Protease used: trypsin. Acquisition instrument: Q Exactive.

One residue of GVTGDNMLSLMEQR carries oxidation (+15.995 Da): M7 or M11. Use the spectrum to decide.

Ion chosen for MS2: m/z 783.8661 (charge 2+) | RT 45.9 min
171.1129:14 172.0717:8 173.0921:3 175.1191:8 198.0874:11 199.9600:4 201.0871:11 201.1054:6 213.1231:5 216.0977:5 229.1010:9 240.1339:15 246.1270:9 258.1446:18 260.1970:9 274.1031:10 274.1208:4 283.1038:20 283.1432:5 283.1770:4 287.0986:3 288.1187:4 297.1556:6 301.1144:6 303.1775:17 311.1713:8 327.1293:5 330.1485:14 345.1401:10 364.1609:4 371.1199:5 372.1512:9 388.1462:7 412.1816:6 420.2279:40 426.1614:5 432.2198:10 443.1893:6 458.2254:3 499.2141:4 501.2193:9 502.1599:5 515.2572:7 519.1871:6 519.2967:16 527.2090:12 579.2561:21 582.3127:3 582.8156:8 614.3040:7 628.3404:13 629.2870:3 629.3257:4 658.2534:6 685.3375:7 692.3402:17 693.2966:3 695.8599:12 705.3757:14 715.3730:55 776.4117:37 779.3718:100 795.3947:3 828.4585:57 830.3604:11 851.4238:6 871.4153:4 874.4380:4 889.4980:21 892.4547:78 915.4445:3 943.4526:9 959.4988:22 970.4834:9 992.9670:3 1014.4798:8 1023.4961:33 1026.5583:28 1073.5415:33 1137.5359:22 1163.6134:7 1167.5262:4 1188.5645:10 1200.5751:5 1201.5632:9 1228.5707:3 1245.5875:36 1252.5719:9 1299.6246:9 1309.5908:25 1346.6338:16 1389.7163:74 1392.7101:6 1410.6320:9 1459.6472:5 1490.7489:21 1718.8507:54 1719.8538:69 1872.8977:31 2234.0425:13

M11, not M7, is consistent with y(4) at 579.2561, y(6) at 779.3718 and y(7) at 892.4547. The position is M11, as in GVTGDNMLSLM(ox)EQR.

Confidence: fairly high, 85%
Other candidates: GVTGDNMISLM(ox)EQR (very low, 10%)
Annotated peaks (first sequence):
ion	m/z
y(1) +R	175.1191
y(2) +Q	303.1775
y(3) +E	432.2198
y(4) +M(ox)	579.2561
y(5) +L	692.3402
y(6) +S	779.3718
y(7) +L	892.4547
y(8) +M	1023.4961
y(9) +N	1137.5359
y(10) +D	1252.5719
y(11) +G	1309.5908
y(12) +T	1410.6320
b(3) +GVT	258.1446
y(4)-CH4SO	515.2572
y(5)-CH4SO	628.3404
y(6)-CH4SO	715.3730
y(7)-CH4SO	828.4585
y(7)-H2O	874.4380
y(8)-CH4SO	959.4988
y(9)-CH4SO	1073.5415
y(10)-CH4SO	1188.5645
y(11)-CH4SO	1245.5875
y(12)-CH4SO	1346.6338
b(3)-H2O	240.1339
b(4)-H2O	297.1556
b(5)-H2O	412.1816
b(6)-NH3	527.2090
b(7)-NH3	658.2534
TGD internal	274.1031
GDN internal	287.0986
TGDN internal	388.1462